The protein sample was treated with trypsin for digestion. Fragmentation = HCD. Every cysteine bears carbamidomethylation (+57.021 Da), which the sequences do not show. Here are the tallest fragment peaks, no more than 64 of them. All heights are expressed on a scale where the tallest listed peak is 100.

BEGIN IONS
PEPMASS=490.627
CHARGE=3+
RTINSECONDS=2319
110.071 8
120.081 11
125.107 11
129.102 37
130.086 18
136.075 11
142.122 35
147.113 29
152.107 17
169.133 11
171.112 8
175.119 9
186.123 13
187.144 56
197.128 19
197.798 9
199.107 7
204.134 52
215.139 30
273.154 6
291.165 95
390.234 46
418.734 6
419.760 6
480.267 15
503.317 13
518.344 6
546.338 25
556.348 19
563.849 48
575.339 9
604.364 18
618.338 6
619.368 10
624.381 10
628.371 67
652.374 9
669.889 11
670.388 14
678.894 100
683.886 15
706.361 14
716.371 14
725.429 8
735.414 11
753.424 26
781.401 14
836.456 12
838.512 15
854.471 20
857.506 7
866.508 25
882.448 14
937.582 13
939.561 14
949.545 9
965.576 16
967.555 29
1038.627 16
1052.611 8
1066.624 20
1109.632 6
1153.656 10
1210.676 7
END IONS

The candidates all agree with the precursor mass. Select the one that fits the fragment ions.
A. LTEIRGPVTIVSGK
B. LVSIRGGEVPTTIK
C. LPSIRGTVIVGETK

A, peptide LTEIRGPVTIVSGK. Matched fragment ions of the b and y series: 14 for A, 4 for B and 5 for C.

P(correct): 99%
Peak annotations: y1 = 147.113, y2 = 204.134, y3 = 291.165, y4 = 390.234, y5 = 503.317, y6 = 604.364, y9 = 857.506, y11^2+ = 563.849, y12^2+ = 628.371, y13^2+ = 678.894, b2 = 215.139, b6 = 670.388, b8 = 866.508, b9 = 967.555, y1-18 = 129.102, y1-17 = 130.086, y2-18 = 186.123, y3-18 = 273.154, y12-18^2+ = 619.368, y13-18^2+ = 669.889, b2-18 = 197.128, b6-18 = 652.374, b9-18 = 949.545, a2 = 187.144, a8 = 838.512, a9 = 939.561